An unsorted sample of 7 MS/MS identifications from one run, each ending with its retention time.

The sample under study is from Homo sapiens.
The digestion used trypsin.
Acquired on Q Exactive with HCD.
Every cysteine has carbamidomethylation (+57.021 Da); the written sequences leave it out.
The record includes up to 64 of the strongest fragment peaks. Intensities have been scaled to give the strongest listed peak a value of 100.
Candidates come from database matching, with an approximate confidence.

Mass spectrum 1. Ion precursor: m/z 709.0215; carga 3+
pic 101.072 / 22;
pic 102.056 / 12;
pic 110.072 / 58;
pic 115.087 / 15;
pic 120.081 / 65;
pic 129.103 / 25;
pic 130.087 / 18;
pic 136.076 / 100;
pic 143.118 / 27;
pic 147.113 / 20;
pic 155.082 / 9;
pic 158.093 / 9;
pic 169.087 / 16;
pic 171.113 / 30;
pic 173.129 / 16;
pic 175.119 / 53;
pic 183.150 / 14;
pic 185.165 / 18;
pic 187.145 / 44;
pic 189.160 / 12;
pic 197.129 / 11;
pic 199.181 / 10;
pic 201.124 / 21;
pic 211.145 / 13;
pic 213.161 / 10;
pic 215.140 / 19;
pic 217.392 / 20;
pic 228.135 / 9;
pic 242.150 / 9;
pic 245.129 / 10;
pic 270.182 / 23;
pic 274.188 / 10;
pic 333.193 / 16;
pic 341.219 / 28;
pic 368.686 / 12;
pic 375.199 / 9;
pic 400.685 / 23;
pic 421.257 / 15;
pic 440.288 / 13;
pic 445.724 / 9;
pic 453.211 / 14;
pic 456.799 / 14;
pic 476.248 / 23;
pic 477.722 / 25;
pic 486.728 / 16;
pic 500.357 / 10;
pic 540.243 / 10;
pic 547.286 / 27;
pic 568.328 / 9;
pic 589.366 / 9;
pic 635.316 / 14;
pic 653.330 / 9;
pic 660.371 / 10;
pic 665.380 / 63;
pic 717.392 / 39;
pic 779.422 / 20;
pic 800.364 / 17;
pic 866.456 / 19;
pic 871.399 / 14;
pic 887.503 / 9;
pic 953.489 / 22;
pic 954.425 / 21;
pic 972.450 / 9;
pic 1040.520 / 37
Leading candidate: DSLHSLM(ox)ATLSSSNPFFVR
Estimated probability: 0.99
Fragment assignments: Imm-F at 120.08, y5 at 665.38, Imm-H at 110.07, y1 at 175.12, internal TL-CO at 187.15, y9 at 1040.52, b9-H2O^2+ at 477.72, b7^2+ at 400.69, y8 at 953.49, internal SL at 201.12, y6 at 779.42, y7 at 866.46, internal TL at 215.14, b7 at 800.36, internal SL-CO at 173.13, y5^2+ at 333.19, b9^2+ at 486.73, y3 at 421.26, b8 at 871.40, b6-H2O at 635.32, b4 at 453.21, internal TL-H2O at 197.13, internal PF at 245.13, b5 at 540.24, y2 at 274.19, b9 at 972.45, b6 at 653.33, y1-NH3 at 158.09, y4 at 568.33
tR = 86.5 min

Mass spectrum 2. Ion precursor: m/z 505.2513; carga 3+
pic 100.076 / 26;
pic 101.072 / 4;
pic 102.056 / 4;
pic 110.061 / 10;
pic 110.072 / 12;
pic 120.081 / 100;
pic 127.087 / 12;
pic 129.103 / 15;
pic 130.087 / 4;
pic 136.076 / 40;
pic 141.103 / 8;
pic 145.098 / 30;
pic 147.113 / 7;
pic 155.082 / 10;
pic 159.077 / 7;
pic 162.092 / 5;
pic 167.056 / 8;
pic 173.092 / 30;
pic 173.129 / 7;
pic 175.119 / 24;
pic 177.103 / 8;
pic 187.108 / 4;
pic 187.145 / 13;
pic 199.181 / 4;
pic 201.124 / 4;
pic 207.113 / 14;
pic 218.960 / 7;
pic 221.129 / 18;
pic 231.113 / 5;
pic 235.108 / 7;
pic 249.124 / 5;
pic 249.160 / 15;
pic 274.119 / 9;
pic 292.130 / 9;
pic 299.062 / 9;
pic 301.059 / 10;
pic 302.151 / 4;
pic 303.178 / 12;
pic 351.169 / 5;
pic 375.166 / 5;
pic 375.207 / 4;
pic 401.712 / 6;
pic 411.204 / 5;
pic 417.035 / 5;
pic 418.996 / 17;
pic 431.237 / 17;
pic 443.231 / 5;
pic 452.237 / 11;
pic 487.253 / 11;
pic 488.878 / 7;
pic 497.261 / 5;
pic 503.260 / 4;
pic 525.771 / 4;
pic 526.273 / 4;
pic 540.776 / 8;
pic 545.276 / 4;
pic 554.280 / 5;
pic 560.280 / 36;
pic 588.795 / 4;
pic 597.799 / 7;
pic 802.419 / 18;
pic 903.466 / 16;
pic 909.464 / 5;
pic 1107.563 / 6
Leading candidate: ATFSGFTK(gg)EQQR
Estimated probability: 0.99
Fragment assignments: Imm-F at 120.08, y4 at 560.28, a2 at 145.10, b2 at 173.09, y1 at 175.12, y5 at 802.42, internal TF-CO at 221.13, y3 at 431.24, y6 at 903.47, internal FS-CO at 207.11, y2 at 303.18, y6^2+ at 452.24, b2-H2O at 155.08, internal FSG-H2O at 274.12, internal FSG at 292.13, y9^2+ at 597.80, internal FS at 235.11, y5^2+ at 401.71, y8 at 1107.56, y6-H2O^2+ at 443.23, internal TF at 249.12, internal TF-H2O at 231.11, y8^2+ at 554.28, b3-H2O at 302.15, y7^2+ isotope at 526.27, y9-H2O^2+ at 588.80, Imm-E at 102.06, Imm-Q at 101.07, y7^2+ at 525.77, y8-H2O^2+ at 545.28
tR = 33.8 min

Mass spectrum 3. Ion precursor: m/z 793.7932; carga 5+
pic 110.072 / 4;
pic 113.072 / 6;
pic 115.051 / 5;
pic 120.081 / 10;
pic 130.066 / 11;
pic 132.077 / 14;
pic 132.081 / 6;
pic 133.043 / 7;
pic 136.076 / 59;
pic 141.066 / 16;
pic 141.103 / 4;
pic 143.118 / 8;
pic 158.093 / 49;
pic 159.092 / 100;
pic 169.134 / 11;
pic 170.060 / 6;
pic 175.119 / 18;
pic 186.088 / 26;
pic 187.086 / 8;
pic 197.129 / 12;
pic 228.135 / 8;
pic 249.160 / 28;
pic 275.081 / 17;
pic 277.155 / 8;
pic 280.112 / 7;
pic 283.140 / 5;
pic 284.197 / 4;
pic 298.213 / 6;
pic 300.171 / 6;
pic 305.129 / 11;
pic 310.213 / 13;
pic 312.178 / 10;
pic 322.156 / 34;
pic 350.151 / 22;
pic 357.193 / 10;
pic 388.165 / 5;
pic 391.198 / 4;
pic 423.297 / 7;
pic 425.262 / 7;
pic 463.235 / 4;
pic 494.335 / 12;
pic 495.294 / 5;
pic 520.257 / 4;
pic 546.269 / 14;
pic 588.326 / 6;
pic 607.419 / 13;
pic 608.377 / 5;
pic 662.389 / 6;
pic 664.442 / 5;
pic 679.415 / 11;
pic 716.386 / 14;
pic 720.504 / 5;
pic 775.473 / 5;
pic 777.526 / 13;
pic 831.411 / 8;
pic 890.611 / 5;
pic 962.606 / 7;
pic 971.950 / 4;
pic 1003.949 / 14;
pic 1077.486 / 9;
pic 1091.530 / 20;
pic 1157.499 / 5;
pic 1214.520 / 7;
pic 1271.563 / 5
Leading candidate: NAPVLLALLGIWYINCFGCETHAM(ox)LPYDQYLHR
Estimated probability: 0.99
Fragment assignments: Imm-W at 159.09, Imm-Y at 136.08, a2 at 158.09, internal WY-CO at 322.16, internal YI-CO at 249.16, b2 at 186.09, internal WY at 350.15, y8 at 1091.53, y1 at 175.12, internal NC at 275.08, y5 at 716.39, y8^2+ at 546.27, y16^2+ at 1003.95, internal PVL at 310.21, internal PVLLAL at 607.42, internal PV at 197.13, internal PVLLA at 494.34, b7 at 679.42, internal PV-CO at 169.13, Imm-F at 120.08, y2 at 312.18, internal GIW at 357.19, y17^2+ at 1077.49, internal IN at 228.14, y6 at 831.41, internal YI at 277.16, y3 at 425.26, b10 at 962.61, Imm-C(cam) at 133.04, y19^2+ at 1214.52, internal PVLL at 423.30, y4 at 588.33, b7-NH3 at 662.39, internal IW at 300.17, internal LLA at 298.21, b3 at 283.14, b6 at 608.38, b5 at 495.29, y18^2+ at 1157.50, internal INC at 388.17, b8-NH3 at 775.47, internal IWY at 463.24, Imm-H at 110.07, y16-CH4SO^2+ at 971.95, internal GIWY at 520.26, internal YIN at 391.20, internal LLG at 284.20
tR = 111.9 min

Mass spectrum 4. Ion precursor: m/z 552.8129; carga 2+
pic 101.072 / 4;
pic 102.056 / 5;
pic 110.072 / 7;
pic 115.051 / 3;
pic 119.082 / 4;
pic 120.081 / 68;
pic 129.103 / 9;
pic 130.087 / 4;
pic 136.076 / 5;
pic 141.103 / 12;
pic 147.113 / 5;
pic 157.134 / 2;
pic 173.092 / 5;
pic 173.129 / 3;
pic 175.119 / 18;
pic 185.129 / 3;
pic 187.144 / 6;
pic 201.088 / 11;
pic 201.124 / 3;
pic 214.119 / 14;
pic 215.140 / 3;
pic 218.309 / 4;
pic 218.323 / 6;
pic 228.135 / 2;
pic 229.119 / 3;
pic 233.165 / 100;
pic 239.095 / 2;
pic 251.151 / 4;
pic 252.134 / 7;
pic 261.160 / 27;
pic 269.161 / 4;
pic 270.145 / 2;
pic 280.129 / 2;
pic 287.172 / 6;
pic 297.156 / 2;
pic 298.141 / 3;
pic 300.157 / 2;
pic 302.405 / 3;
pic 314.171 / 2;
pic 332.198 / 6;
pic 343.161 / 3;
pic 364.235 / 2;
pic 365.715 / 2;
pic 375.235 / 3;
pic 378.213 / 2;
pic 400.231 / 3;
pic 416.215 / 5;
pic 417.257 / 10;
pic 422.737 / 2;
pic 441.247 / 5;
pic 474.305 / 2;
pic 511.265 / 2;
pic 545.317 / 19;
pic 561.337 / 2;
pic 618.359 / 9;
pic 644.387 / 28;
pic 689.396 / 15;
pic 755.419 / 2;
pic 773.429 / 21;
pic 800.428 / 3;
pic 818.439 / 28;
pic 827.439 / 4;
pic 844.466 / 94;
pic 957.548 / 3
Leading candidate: FIAEVQK(gg)R
Estimated probability: 0.99
Fragment assignments: a2 at 233.17, y6 at 844.47, Imm-F at 120.08, y4 at 644.39, b2 at 261.16, y5 at 773.43, y3 at 545.32, y1 at 175.12, internal AE at 201.09, y2 at 417.26, b3 at 332.20, internal AE-CO at 173.09, Imm-E at 102.06, Imm-Q at 101.07, y6-NH3 at 827.44, y2-NH3 at 400.23, internal EV at 229.12, y7 at 957.55, internal EV-CO at 201.12, internal IA at 185.13, internal AEV at 300.16, y5-H2O at 755.42, internal VQ at 228.14, y6^2+ at 422.74, internal IA-CO at 157.13, y5-H2O^2+ at 378.21, internal IAE at 314.17
tR = 28.9 min

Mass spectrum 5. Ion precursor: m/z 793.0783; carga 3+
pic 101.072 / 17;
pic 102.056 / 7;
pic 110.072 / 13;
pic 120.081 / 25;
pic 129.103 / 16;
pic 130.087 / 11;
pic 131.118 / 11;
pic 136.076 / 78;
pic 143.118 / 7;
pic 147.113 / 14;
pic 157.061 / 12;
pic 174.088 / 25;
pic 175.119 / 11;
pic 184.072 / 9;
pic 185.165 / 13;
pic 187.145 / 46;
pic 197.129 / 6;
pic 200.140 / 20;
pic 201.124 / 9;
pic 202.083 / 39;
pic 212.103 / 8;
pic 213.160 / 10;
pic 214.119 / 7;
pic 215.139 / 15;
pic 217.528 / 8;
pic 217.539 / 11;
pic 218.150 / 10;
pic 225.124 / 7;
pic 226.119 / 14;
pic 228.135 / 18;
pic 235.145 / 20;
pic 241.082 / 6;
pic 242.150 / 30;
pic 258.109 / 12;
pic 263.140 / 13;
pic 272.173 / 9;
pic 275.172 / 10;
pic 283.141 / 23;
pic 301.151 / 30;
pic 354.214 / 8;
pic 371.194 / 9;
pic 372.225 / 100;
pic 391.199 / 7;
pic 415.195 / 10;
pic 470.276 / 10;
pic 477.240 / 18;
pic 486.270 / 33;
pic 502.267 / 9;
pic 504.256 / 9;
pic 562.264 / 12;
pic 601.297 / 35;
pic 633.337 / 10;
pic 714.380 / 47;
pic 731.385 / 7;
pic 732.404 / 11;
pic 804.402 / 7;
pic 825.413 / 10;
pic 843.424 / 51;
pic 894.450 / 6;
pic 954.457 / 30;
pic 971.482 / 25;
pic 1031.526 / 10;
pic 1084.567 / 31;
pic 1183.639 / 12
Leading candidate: NSVNFK(gg)NIYVLQELDNPGAK
Estimated probability: 0.99
Fragment assignments: y4 at 372.23, Imm-Y at 136.08, y8 at 843.42, y7 at 714.38, b2 at 202.08, y6 at 601.30, y5 at 486.27, y10 at 1084.57, y9-NH3 at 954.46, b3 at 301.15, internal LQ at 242.15, Imm-F at 120.08, y9 at 971.48, a2 at 174.09, b3-H2O at 283.14, y2-H2O at 200.14, internal YV-CO at 235.15, internal NI at 228.14, y9-H2O^2+ at 477.24, Imm-Q at 101.07, y1-H2O at 129.10, y1 at 147.11, internal PGA at 226.12, internal YV at 263.14, internal VL-CO at 185.17, b5 at 562.26, internal QE at 258.11, y11 at 1183.64, y1-NH3 at 130.09, b4 at 415.20, internal K(gg)NIY at 633.34, y3 at 275.17, y8-H2O at 825.41, b8 at 1031.53, y2 at 218.15, internal K(gg)NI at 470.28, internal VL at 213.16, y2-NH3 at 201.12, internal LQE at 371.19, b2-H2O at 184.07, internal NFK(gg) at 504.26, internal NP at 212.10, y4-H2O at 354.21, internal VN at 214.12, internal NIY at 391.20, Imm-E at 102.06, b6 at 804.40
tR = 79.5 min

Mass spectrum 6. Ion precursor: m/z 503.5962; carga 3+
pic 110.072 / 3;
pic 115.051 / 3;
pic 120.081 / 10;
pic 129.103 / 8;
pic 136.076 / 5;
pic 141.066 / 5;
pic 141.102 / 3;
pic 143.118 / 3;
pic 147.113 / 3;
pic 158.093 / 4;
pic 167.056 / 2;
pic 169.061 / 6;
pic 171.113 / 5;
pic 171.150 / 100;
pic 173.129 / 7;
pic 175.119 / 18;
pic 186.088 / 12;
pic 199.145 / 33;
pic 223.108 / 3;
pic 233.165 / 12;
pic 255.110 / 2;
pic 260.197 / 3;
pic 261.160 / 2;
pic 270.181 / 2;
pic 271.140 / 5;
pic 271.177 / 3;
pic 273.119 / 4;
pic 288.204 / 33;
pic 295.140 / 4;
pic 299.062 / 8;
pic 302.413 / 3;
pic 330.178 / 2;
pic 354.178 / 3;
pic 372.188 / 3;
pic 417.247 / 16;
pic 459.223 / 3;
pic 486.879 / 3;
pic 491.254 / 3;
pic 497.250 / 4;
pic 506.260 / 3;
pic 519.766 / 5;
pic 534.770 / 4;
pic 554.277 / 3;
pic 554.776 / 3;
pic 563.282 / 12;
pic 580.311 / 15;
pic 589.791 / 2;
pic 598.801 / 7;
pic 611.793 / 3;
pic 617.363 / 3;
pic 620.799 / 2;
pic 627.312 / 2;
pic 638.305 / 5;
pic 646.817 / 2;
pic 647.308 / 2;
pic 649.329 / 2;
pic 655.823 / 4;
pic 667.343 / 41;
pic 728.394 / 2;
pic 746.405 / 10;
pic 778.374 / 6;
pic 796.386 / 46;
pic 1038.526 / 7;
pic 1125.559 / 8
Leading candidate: VVANSK(gg)ESYELR
Estimated probability: 0.99
Fragment assignments: a2 at 171.15, y6 at 796.39, y5 at 667.34, y2 at 288.20, b2 at 199.15, y1 at 175.12, y3 at 417.25, y4 at 580.31, y8^2+ at 563.28, internal AN at 186.09, y8 at 1125.56, y7 at 1038.53, y6-H2O at 778.37, Imm-Y at 136.08, y7^2+ at 519.77, internal VA at 171.11, y1-NH3 at 158.09, y10^2+ at 655.82, internal ANS at 273.12, y8-H2O^2+ isotope at 554.78, internal K(gg)E at 372.19, internal K(gg)E-H2O at 354.18, y8-H2O^2+ at 554.28, y2-NH3 at 271.18, internal VA-CO at 143.12, internal SK(gg)E at 459.22, y9-NH3^2+ at 611.79, internal ANS-H2O at 255.11, internal SK(gg) at 330.18, y10-NH3^2+ at 647.31, y10-H2O^2+ at 646.82, b3 at 270.18, y5-H2O at 649.33
tR = 29.3 min

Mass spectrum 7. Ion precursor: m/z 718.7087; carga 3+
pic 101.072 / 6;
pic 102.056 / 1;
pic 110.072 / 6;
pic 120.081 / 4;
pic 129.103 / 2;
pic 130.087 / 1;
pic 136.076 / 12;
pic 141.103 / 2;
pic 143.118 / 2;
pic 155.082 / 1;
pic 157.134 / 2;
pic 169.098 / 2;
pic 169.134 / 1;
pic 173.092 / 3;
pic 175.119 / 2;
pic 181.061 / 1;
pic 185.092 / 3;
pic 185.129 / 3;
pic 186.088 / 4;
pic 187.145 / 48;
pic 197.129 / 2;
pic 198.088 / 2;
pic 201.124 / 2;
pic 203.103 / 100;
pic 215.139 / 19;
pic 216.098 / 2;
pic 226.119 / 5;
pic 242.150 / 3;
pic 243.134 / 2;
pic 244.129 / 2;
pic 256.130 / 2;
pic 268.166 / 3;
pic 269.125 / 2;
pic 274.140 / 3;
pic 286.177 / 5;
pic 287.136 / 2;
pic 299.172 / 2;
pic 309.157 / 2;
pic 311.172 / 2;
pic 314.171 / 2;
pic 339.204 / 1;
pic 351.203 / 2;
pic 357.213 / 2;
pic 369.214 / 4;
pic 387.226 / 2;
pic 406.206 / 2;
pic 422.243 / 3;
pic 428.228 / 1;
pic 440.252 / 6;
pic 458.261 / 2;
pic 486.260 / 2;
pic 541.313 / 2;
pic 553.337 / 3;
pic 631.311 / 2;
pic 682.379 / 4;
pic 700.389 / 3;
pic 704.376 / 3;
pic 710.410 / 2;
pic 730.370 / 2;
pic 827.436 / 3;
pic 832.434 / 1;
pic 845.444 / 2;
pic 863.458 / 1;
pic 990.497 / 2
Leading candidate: TIATALEYVYK(gg)GQLQSAPS
Estimated probability: 0.99
Fragment assignments: y2 at 203.10, a2 at 187.15, b2 at 215.14, Imm-Y at 136.08, b5-H2O at 440.25, Imm-Q at 101.07, b3 at 286.18, internal ATA-H2O at 226.12, internal GQ at 186.09, b4-H2O at 369.21, b7-H2O at 682.38, y3 at 274.14, internal AT at 173.09, internal QL at 242.15, b6-H2O at 553.34, b3-H2O at 268.17, internal IA at 185.13, b7 at 700.39, y2-H2O at 185.09, internal QSA-H2O at 269.13, internal IATA at 357.21, internal AP at 169.10, internal QS at 216.10, internal LE at 243.13, b4 at 387.23, internal IA-CO at 157.13, internal QS-H2O at 198.09, internal AP-CO at 141.10, b5 at 458.26, b8-H2O at 845.44, internal ATA at 244.13, internal K(gg)GQL at 541.31, internal GQL at 299.17, internal ALE at 314.17, y7 at 730.37, internal QSA at 287.14, b2-H2O at 197.13, y3-H2O at 256.13, internal AT-H2O at 155.08, Imm-E at 102.06, internal K(gg)GQ at 428.23, b8 at 863.46
tR = 81.9 min